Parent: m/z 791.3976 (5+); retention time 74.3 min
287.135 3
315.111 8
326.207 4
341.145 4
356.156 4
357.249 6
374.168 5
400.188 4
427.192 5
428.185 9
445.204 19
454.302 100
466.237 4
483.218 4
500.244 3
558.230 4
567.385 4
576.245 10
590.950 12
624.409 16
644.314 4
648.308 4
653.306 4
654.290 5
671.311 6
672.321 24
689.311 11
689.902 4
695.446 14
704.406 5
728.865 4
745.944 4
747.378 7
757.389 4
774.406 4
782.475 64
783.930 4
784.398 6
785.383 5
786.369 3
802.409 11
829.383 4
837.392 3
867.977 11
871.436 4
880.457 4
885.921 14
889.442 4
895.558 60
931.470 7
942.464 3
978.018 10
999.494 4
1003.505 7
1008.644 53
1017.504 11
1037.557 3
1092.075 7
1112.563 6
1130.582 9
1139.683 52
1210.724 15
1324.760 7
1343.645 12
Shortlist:
1. VNLKKPQHVFSVLEDYGLDPNCIPENPHNIYFGR [about even, 60%]
2. another sequence or form [about even, 40%]
Measured neutral mass: 3951.952 Da
Matched peaks:
* 1003.51 = y8
* 1343.65 = y11
* 672.32 = y11++
* 728.87 = y12++
* 837.39 = y14++
* 885.92 = y15++
* 590.95 = y15+++
* 745.94 = b13++
* 867.98 = b15++
* 978.02 = b17++
* 1092.08 = b19++

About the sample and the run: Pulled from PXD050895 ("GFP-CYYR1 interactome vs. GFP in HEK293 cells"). The sample comes from Homo sapiens. Experimental condition: strain: HEK293; material: cell lysate; extract: GFP-Trap affinity pull-down. Proteins were digested with trypsin. Fragment spectra were generated by HCD and measured on Q Exactive HF-X.